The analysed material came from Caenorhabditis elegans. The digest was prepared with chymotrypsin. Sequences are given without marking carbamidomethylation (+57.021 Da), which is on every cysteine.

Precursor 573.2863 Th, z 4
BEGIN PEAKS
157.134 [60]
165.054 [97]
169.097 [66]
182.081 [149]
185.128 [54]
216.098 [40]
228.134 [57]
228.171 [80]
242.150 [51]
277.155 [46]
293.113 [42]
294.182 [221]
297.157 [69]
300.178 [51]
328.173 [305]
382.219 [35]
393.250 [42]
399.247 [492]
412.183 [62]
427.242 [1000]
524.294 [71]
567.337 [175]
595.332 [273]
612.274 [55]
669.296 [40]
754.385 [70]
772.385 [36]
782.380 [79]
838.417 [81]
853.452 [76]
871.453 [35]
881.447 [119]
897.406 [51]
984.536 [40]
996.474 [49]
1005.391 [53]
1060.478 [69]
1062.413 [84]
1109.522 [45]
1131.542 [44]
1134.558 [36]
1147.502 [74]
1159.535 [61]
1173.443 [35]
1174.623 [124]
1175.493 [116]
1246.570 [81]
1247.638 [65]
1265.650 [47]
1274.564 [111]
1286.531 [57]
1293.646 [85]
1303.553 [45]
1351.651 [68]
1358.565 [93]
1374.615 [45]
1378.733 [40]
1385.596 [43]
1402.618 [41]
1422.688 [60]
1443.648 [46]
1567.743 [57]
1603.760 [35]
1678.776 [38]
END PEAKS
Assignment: RNGVPAQDYDGPRDADGIVKF
Est. probability: 90%
PTMs: none
Formula: C99H152N30O33
Mass error: +1.0 ppm
Protein match: Protein disulfide-isomerase (pdi-3, G5ED07)
Species: Caenorhabditis elegans
Matched peaks: y2-NH3 = 277.155, y2 = 294.182, internal PAQ = 297.157, a3 = 300.178, b3 = 328.173, y3 = 393.250, a4 = 399.247, internal PAQD = 412.183, b4 = 427.242, b5 = 524.294, a6 = 567.337, b6 = 595.332, internal PRDADG = 612.274, b8 = 838.417, y11 = 1174.623, y14 = 1567.743, y15-NH3 = 1678.776